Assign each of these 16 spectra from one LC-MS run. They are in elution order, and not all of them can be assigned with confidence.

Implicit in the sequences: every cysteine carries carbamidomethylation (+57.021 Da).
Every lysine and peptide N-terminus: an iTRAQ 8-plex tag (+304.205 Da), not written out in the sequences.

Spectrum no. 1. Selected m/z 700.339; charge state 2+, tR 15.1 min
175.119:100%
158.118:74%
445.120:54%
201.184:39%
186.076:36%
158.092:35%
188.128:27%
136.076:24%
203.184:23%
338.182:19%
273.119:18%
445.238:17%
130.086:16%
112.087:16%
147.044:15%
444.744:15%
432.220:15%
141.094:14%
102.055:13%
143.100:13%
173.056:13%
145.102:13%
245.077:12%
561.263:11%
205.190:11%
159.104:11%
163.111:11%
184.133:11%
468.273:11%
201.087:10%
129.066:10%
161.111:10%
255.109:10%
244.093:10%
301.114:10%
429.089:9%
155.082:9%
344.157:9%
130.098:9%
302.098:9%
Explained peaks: 175.119: y1 | 432.220: y4 | 561.263: y5 | 468.273: b1 | 158.092: y1-NH3 | 273.119: y2-NH3 | 344.157: y3-NH3 | 244.093: int AGD | 301.114: int GAGD | 302.098: int GDE | 102.055: immonium E | 112.087: immonium R-NH3 | 136.076: immonium Y
Leading candidate: YAGAGDEAADR (90%)
Modifications: only the fixed ones

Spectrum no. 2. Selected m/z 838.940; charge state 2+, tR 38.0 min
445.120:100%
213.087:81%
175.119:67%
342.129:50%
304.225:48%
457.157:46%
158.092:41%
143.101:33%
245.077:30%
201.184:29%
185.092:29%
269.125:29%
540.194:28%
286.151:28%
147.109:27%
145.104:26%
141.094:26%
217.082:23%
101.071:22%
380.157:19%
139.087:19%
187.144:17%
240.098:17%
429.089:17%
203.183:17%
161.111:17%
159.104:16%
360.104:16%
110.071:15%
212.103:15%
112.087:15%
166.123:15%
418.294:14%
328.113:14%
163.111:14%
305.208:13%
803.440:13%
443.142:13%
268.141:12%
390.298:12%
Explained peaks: 175.119: y1 | 803.440: y7 | 418.294: b1 | 158.092: y1-NH3 | 286.151: y2-NH3 | 390.298: a1 | 101.071: immonium Q | 112.087: immonium R-NH3 | 305.208: cleaved tag
Leading candidate: IPDEDTIGTQQR (90%)
Modifications: only the fixed ones

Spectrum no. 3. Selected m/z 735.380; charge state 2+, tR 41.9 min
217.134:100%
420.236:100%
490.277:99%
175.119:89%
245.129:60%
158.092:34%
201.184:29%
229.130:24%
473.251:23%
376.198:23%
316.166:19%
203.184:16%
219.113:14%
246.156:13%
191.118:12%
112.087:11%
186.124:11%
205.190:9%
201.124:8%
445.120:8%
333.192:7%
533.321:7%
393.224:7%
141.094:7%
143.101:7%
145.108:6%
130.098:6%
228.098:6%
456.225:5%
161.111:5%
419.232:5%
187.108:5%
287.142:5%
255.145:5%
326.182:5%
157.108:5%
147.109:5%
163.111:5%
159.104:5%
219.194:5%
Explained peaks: 175.119: y1 | 246.156: y2 | 393.224: y3 | 490.277: y4 | 420.236: b1 | 533.321: b2 | 157.108: y1-H2O | 158.092: y1-NH3 | 229.130: y2-NH3 | 376.198: y3-NH3 | 473.251: y4-NH3 | 191.118: int FA-CO | 201.124: int IS | 217.134: int PF-CO | 219.113: int FA | 245.129: int PF | 316.166: int PFA | 112.087: immonium R-NH3
Leading candidate: DISGTSDPFAR (99%)
Modifications: only the fixed ones

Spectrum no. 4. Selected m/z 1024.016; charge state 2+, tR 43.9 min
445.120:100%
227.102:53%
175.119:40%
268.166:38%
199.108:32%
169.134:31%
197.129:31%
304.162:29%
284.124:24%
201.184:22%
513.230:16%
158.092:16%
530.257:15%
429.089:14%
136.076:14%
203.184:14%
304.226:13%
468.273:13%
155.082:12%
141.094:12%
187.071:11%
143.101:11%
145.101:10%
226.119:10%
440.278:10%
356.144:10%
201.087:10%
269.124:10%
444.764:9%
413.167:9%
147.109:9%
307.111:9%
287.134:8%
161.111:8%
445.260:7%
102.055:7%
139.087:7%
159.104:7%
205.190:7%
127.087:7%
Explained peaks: 175.119: y1 | 304.162: y2 | 530.257: y4 | 468.273: b1 | 158.092: y1-NH3 | 287.134: y2-NH3 | 513.230: y4-NH3 | 440.278: a1 | 268.166: int PVA | 284.124: int GPE | 356.144: int PEE | 413.167: int PEGE | 102.055: immonium E | 136.076: immonium Y
Leading candidate: YGPEGEAEPVAIPEER (90%)
Modifications: only the fixed ones

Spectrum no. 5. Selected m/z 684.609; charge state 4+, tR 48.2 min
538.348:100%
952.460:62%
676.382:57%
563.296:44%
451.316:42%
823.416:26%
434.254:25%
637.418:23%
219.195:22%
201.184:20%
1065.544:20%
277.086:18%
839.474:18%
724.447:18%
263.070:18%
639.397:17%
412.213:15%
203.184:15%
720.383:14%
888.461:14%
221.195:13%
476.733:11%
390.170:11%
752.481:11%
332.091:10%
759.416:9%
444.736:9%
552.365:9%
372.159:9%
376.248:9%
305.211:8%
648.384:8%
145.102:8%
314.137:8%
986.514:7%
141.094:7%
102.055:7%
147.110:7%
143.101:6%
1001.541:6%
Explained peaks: 451.316: y1 | 552.365: y2 | 639.397: y3 | 752.481: y4 | 376.248: b1 | 720.383: b5 | 102.055: immonium E | 305.211: cleaved tag
Leading candidate: AASADSTTEGAPTDGFTVLSTK (90%)
Modifications: only the fixed ones

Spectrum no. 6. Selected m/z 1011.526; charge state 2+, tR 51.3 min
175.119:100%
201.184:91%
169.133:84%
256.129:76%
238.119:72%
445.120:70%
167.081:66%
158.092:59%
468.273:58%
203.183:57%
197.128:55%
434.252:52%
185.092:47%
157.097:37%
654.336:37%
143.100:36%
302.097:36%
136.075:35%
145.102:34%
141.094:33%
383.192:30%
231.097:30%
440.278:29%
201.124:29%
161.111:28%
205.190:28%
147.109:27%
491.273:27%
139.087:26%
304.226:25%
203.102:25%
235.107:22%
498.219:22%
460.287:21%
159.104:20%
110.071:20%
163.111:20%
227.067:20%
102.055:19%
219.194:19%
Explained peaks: 175.119: y1 | 434.252: b1 | 491.273: b2 | 158.092: y1-NH3 | 102.055: immonium E
Leading candidate: EGSPVADDFVPSALGTR (60%); else EIGSALTRMCMRHR (15%); else anything else (25%)

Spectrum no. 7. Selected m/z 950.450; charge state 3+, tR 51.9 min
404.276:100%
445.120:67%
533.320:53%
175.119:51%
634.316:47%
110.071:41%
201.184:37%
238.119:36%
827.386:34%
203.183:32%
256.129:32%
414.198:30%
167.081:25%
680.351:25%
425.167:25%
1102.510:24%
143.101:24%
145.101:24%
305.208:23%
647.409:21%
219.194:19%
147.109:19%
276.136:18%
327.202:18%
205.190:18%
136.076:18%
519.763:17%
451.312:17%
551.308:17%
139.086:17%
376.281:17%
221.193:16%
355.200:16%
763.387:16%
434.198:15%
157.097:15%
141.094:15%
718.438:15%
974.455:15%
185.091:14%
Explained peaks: 175.119: y1 | 434.198: y4 | 634.316: y6 | 404.276: b1 | 551.308: b2 | 680.351: b3 | 827.386: b4 | 974.455: b5 | 1102.510: b6 | 763.387: b4-CH4SO | 376.281: a1 | 238.119: int PSA-H2O | 256.129: int PSA | 305.208: cleaved tag
Leading candidate: VM(ox)EM(ox)FQPSAVVLQCGSDSLSGDR (90%)
Modifications: oxidation on M2 and oxidation on M4

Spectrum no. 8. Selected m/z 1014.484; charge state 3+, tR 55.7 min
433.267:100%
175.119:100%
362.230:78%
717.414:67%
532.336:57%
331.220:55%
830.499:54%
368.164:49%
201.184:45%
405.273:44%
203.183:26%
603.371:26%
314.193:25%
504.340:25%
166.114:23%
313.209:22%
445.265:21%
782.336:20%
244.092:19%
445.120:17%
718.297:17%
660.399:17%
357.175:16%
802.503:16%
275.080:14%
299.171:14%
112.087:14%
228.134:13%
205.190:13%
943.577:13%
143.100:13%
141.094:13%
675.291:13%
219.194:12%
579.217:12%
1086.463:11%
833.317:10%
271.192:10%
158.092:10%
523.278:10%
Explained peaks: 175.119: y1 | 331.220: y2 | 166.114: y2 2+ | 368.164: y5 2+ | 362.230: b1 | 433.267: b2 | 532.336: b3 | 603.371: b4 | 660.399: b5 | 717.414: b6 | 830.499: b7 | 943.577: b8 | 158.092: y1-NH3 | 313.209: y2-H2O | 314.193: y2-NH3 | 718.297: y5-NH3 | 833.317: y6-NH3 | 405.273: a2 | 504.340: a3 | 802.503: a7 | 228.134: int VAG | 244.092: int QD | 275.080: int NC | 299.171: int AVAG | 357.175: int IQD | 112.087: immonium R-NH3
Leading candidate: GAVAGGLIQDLDNCSVM(ox)AVDCEDRR (90%)
Modifications: oxidation on M17

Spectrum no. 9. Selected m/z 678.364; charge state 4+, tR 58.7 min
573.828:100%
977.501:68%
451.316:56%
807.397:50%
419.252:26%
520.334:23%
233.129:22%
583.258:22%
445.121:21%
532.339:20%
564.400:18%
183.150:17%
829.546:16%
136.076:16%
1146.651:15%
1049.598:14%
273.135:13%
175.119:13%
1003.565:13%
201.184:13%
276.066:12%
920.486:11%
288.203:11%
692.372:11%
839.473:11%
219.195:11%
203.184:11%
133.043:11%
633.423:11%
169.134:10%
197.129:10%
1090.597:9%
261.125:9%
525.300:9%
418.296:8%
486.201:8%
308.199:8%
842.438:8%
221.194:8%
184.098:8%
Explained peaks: 451.316: y1 | 564.400: y2 | 839.473: y4 | 1049.598: y6 | 525.300: y6 2+ | 1146.651: y7 | 573.828: y7 2+ | 419.252: b1 | 532.339: b2 | 692.372: b3 | 807.397: b4 | 920.486: b5 | 977.501: b6 | 1090.597: b7 | 233.129: int PY-CO | 261.125: int PY | 276.066: int CD | 308.199: int PPL | 486.201: int PLCD | 583.258: int PPLCD | 133.043: immonium C(cam) | 136.076: immonium Y
Leading candidate: NLCDLGIVDPYPPLCDIK (99%)
Modifications: only the fixed ones

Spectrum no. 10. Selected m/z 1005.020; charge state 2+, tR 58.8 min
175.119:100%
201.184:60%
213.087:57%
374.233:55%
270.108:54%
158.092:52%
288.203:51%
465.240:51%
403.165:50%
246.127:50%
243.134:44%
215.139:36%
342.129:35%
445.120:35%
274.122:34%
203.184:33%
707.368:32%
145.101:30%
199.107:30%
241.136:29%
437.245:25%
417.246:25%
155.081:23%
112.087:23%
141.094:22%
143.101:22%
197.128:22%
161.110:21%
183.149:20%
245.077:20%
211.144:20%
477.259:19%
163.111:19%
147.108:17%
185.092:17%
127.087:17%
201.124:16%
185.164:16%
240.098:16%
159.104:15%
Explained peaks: 175.119: y1 | 288.203: y2 | 417.246: y3 | 465.240: b1 | 707.368: b3 | 158.092: y1-NH3 | 437.245: a1 | 270.108: int GPD | 342.129: int PDE | 112.087: immonium R-NH3
Leading candidate: CLELVEQFGPDELR (90%)
Modifications: only the fixed ones

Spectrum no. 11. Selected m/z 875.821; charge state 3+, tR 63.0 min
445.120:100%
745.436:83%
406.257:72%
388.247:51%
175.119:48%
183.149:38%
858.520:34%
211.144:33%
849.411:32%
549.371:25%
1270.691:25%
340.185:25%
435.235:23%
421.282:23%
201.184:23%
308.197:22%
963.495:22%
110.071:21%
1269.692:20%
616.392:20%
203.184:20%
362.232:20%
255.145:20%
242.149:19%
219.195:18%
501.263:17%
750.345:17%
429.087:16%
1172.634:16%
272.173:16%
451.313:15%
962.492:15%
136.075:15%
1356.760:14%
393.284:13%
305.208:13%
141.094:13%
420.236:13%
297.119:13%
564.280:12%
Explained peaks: 175.119: y1 | 272.173: y2 | 435.235: y3 | 564.280: y4 | 750.345: y6 | 849.411: y7 | 962.492: y8 | 1172.634: y10 | 1269.692: y11 | 406.257: b1 | 616.392: b3 | 745.436: b4 | 858.520: b5 | 1356.760: b10 | 255.145: y2-NH3 | 183.149: int PI-CO | 211.144: int PI | 242.149: int LQ | 308.197: int PPI | 340.185: int PIE | 421.282: int PPII | 136.075: immonium Y | 305.208: cleaved tag | 1270.691: y11 isotope
Leading candidate: TPIEILQADAPPIIVGEEYPR (99%)
Modifications: only the fixed ones

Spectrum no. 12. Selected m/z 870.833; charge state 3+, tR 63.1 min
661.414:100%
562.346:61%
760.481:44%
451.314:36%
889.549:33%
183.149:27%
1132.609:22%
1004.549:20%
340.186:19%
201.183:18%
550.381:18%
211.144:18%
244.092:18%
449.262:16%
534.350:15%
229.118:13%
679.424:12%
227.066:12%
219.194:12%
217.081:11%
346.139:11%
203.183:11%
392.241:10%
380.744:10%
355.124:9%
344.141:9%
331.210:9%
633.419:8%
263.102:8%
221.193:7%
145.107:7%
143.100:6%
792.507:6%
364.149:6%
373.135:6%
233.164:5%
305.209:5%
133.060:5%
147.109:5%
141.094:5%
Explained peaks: 451.314: y1 | 550.381: y2 | 679.424: y3 | 792.507: y4 | 392.241: b1 | 449.262: b2 | 562.346: b3 | 661.414: b4 | 760.481: b5 | 1004.549: b7 | 1132.609: b8 | 331.210: y3-H2O 2+ | 534.350: a3 | 633.419: a4 | 183.149: int LP-CO | 211.144: int LP | 217.081: int DT | 229.118: int VE | 244.092: int DQ | 263.102: int FD | 340.186: int PLE | 344.141: int VED | 346.139: int FDT-H2O | 355.124: int EDQ-H2O | 364.149: int FDT | 373.135: int EDQ | 305.209: cleaved tag
Leading candidate: SGLVVEDQLFDTLPLEVK (99%)
Modifications: only the fixed ones

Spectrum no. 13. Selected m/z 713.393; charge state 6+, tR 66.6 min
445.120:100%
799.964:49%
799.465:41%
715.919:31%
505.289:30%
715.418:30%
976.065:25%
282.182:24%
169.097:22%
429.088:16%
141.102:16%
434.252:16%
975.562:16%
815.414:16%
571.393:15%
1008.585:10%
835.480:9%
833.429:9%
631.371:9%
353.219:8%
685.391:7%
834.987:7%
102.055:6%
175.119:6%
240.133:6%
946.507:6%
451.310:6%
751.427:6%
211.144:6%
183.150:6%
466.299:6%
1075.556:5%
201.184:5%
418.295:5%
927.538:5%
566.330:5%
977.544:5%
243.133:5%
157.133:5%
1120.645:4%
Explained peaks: 175.119: y1 | 571.393: y5 | 1008.585: y9 | 631.371: y11 2+ | 715.418: y13 2+ | 799.465: y15 2+ | 834.987: y16 2+ | 975.562: y19 2+ | 434.252: b1 | 505.289: b2 | 833.429: b6 | 946.507: b7 | 1075.556: b8 | 815.414: b6-H2O | 240.133: int APA | 282.182: int PLA | 353.219: int ALAP | 466.299: int PLALA | 102.055: immonium E | 715.919: y13 2+ isotope | 799.964: y15 2+ isotope | 835.480: y16 2+ isotope | 976.065: y19 2+ isotope
Leading candidate: EAPSGSLEEDDLEPLALALAPALAPAPAPRPPQDLIGLR (90%)
Modifications: only the fixed ones

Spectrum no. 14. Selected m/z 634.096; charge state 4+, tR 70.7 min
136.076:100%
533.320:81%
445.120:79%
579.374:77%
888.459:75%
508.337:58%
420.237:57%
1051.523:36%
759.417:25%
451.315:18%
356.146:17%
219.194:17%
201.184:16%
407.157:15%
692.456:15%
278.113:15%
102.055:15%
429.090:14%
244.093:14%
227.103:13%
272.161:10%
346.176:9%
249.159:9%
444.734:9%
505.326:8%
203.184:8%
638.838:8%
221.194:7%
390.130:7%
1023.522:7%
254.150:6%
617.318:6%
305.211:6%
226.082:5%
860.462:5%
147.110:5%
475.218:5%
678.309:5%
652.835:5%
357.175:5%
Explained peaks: 451.315: y1 | 508.337: y2 | 579.374: y3 | 692.456: y4 | 420.237: b1 | 533.320: b2 | 759.417: b4 | 888.459: b5 | 1051.523: b6 | 505.326: a2 | 860.462: a5 | 1023.522: a6 | 226.082: int NE-H2O | 227.103: int PE | 244.093: int NE | 254.150: int LSA-H2O | 272.161: int LSA | 278.113: int YN | 356.146: int PEE | 357.175: int NEI | 407.157: int YNE | 102.055: immonium E | 136.076: immonium Y | 305.211: cleaved tag
Leading candidate: DLPEEYLSAIYNEIAGK (99%)
Modifications: only the fixed ones

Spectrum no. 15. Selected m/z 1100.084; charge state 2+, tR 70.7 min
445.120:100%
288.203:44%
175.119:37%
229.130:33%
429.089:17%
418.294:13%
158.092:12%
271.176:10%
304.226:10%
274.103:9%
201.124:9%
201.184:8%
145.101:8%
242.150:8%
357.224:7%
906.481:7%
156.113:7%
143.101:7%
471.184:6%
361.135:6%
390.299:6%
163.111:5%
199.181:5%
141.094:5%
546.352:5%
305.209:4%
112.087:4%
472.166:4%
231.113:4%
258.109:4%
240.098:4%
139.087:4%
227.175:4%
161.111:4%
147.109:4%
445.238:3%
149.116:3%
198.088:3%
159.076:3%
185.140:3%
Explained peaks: 175.119: y1 | 288.203: y2 | 418.294: b1 | 546.352: b2 | 906.481: b6 | 158.092: y1-NH3 | 271.176: y2-NH3 | 390.299: a1 | 274.103: int SAD | 361.135: int SSAD | 112.087: immonium R-NH3 | 305.209: cleaved tag
Leading candidate: IQSSADLIIQEFM(ox)DLR (90%)
Modifications: oxidation on M13

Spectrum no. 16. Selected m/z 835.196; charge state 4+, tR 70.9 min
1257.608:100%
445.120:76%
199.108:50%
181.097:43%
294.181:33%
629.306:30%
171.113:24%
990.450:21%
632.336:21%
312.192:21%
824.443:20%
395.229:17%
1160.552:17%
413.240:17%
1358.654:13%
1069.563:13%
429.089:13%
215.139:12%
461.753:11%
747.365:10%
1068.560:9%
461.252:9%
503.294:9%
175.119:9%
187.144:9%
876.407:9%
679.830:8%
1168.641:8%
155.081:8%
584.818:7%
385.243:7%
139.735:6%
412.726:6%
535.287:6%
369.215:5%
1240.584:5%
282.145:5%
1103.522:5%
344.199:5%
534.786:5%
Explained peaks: 175.119: y1 | 503.294: y4 | 632.336: y5 | 747.365: y6 | 876.407: y7 | 990.450: y8 | 1160.552: y10 | 1257.608: y11 | 629.306: y11 2+ | 1358.654: y12 | 679.830: y12 2+ | 824.443: b5 | 1068.560: b7 | 1240.584: y11-NH3 | 155.081: int PG | 171.113: int GL | 181.097: int PT-H2O | 187.144: int TI-CO | 199.108: int PT | 215.139: int TI | 294.181: int PTI-H2O | 312.192: int PTI | 344.199: int PFV | 369.215: int ITPG | 413.240: int PTIT
Leading candidate: TAEFAPFVVFIAAPTITPGLNEDESLQR (90%)
Modifications: only the fixed ones

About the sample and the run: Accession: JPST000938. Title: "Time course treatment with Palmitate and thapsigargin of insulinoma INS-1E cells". Species: Rattus rattus. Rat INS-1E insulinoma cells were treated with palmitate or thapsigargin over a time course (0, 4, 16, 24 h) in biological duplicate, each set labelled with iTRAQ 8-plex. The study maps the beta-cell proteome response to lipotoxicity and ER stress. Digestion enzyme: trypsin. Spectra from LTQ Orbitrap Velos, fragmentation method HCD.